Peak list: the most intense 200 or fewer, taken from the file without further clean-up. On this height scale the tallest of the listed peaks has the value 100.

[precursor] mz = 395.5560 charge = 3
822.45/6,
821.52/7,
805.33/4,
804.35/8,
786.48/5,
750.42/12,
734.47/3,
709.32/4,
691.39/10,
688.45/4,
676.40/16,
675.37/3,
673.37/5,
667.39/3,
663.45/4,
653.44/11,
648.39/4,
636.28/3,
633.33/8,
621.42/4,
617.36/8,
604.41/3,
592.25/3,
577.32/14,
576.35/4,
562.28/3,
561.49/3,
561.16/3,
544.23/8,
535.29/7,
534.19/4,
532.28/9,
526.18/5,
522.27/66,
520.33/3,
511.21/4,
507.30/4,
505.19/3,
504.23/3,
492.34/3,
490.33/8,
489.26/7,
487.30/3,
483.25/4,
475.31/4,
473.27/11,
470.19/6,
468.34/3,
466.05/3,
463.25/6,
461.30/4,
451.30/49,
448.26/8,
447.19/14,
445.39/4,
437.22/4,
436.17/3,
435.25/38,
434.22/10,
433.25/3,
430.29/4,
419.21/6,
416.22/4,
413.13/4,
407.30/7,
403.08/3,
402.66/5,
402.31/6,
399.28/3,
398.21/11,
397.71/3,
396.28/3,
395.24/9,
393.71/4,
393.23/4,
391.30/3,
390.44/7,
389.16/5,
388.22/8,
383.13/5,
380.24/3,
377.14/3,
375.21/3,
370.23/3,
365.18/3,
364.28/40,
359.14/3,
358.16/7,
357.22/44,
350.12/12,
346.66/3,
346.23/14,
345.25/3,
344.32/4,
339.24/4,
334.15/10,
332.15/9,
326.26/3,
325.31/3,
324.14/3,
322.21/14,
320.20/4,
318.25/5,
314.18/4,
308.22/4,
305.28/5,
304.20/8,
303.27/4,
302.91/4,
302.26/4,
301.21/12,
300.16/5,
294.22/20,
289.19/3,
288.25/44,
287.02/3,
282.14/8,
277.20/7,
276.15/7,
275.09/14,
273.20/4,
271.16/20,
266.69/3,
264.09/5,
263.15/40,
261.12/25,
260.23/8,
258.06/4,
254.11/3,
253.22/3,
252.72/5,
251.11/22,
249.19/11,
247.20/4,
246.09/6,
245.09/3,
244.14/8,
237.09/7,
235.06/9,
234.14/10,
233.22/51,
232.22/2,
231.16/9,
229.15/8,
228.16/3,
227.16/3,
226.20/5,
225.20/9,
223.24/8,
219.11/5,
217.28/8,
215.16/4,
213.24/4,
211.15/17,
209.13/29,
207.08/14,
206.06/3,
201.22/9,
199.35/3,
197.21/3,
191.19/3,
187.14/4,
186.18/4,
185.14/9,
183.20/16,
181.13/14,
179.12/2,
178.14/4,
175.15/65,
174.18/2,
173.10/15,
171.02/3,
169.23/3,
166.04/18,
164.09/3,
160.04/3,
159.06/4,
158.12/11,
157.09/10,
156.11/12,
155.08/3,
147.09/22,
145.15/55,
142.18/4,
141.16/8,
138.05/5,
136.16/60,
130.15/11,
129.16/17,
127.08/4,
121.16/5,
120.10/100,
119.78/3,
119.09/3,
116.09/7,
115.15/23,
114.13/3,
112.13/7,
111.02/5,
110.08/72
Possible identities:
#1 LLHAPMAYLR, very strong, 99%
Calculated monoisotopic mass: 1183.6536 Da; Matched intensity: 28%; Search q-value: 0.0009; Protein: Glutamyl-tRNA reductase (AB1Y20_010483, A0AB34IS26); Residues the ladder does not order: L1-H3
Fragment annotation: H immonium = 110.08 | y4 = 522.27 | y1 = 175.15 | Y immonium = 136.16 | y3 = 451.30 | y2 = 288.25 | b3 = 364.28 | b4 = 435.25 | y2-NH3 = 271.16 | b3-H2O = 346.23 | y6 = 750.42 | y1-NH3 = 158.12 | y5 = 653.44 | y3-NH3 = 434.22 | b6^2+ = 332.15 | b5 = 532.28 | b3 M+1 = 365.18 | b4 M+1 = 436.17 | b7 = 734.47

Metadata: The sample analysed here came from Prymnesium parvum. Sample conditions: strain: 12B1; material: lyophilized cell pellet; extract: tryptic peptides (urea/SDS lysate). Protease for the digest: trypsin. MS instrument: Orbitrap Fusion | fragmentation: HCD. MS2 resolution: low (0.5 m/z tolerance).